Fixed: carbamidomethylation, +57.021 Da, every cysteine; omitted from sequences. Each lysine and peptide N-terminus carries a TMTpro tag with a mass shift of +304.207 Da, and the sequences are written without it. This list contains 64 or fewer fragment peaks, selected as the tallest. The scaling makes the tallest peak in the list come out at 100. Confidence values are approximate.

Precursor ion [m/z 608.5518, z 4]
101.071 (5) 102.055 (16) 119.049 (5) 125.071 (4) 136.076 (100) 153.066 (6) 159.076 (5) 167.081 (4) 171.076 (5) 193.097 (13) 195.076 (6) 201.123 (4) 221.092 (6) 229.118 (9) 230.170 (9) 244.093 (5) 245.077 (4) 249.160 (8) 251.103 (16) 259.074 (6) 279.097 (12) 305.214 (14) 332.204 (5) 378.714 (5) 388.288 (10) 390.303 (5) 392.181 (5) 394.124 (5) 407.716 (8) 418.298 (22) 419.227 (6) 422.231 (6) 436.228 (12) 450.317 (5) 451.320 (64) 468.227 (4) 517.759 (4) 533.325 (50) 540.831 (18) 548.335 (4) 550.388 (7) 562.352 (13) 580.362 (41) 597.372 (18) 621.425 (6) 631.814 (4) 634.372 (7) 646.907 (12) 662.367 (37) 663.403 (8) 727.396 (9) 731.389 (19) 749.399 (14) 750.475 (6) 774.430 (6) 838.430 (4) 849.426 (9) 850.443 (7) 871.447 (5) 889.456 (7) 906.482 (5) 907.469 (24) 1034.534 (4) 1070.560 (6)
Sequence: LDESTGYIDYDQM(ox)EK (99%)
Mods: oxidation on M13
Elemental formula: C93[13C]14H165N19[15N]4O38S
Calculated mass: 2430.1758 Da
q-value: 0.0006
Labelled peaks: Imm-Q (101.071) | Imm-E (102.055) | Imm-Y (136.076) | internal TG (159.076) | internal GY-CO (193.097) | internal ID-CO (201.123) | internal GY (221.092) | internal ID (229.118) | internal DQ (244.093) | internal DE (245.077) | internal DY-CO (251.103) | internal DY (279.097) | whole tag (305.214) | a1 (390.303) | internal YID (392.181) | internal DYD (394.124) | b1 (418.298) | y4-H2O²⁺ (419.227) | y1 (451.320) | b2 (533.325) | y2-H2O (562.352) | y2 (580.362) | a3 (634.372) | b3 (662.367) | y3-CH4SO (663.403) | y3 (727.396) | b4-H2O (731.389) | b4 (749.399) | y4-NH3 (838.430) | b5 (850.443) | b6-H2O (889.456) | y5-CH4SO (906.482) | b6 (907.469)

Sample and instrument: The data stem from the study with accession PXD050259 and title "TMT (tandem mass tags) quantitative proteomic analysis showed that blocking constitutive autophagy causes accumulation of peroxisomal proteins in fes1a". The sample derives from Arabidopsis thaliana. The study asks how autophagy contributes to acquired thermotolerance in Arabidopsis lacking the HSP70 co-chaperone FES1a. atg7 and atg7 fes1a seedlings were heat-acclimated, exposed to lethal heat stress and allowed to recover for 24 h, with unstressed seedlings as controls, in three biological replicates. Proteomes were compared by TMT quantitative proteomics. The sample: material: seedlings; medium: MS solid medium. The proteins had been digested by trypsin. These are HCD spectra acquired on Q Exactive HF.